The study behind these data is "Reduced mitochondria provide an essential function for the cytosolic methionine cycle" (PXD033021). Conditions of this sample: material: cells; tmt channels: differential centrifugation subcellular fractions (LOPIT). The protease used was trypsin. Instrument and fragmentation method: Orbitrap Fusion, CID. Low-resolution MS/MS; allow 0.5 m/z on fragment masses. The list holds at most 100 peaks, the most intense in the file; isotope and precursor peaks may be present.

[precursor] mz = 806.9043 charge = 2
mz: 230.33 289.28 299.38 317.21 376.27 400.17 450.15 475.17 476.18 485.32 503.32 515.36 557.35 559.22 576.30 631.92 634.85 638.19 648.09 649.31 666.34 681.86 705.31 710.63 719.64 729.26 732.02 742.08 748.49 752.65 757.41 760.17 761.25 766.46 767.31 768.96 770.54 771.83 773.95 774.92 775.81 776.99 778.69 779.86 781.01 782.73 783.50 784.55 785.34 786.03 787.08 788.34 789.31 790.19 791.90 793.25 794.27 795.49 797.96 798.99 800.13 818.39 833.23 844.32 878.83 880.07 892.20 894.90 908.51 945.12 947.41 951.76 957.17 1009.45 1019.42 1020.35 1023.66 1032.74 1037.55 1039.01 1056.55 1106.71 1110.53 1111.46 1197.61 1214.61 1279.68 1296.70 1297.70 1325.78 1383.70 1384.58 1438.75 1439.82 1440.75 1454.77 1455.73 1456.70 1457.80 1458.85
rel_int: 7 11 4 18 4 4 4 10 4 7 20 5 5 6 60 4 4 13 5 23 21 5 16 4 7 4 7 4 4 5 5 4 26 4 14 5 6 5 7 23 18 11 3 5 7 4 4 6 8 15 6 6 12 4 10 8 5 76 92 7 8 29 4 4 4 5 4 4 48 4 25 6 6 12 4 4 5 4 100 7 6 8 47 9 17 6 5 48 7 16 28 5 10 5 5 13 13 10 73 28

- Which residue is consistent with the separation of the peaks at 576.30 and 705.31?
  The gap equals 129.01 and corresponds to glutamate (E), which has a residue mass of 129.04.

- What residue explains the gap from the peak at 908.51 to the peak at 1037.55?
  Difference 129.04, in line with glutamate (E) (residue mass 129.04).

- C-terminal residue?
  R, that is, arginine.

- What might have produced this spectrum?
  [+229.1629]-SWYELEC[+57.0215]QLR, probability 99%

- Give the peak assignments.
  289.28 = a1+ | 317.21 = b1+ | 475.17 = a2+ | 485.32 = b2-H2O+ | 503.32 = b2+ | 559.22 = y4-NH3+ | 576.30 = y4+ | 666.34 = b3+ | 705.31 = y5+ | 795.49 = b4+ | 797.96 = parent-H2O++ | 818.39 = y6+ | 908.51 = b5+ | 947.41 = y7+ | 1037.55 = b6+ | 1110.53 = y8+ | 1111.46 = y8+ 13C | 1197.61 = b7+ | 1279.68 = y9-NH3+ | 1296.70 = y9+ | 1438.75 = b9+ | 1439.82 = b9+ 13C

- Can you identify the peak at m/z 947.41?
  For m/z 947.41, the assignment is y7+: the last 7 residues (ELECQLR), charge 1+.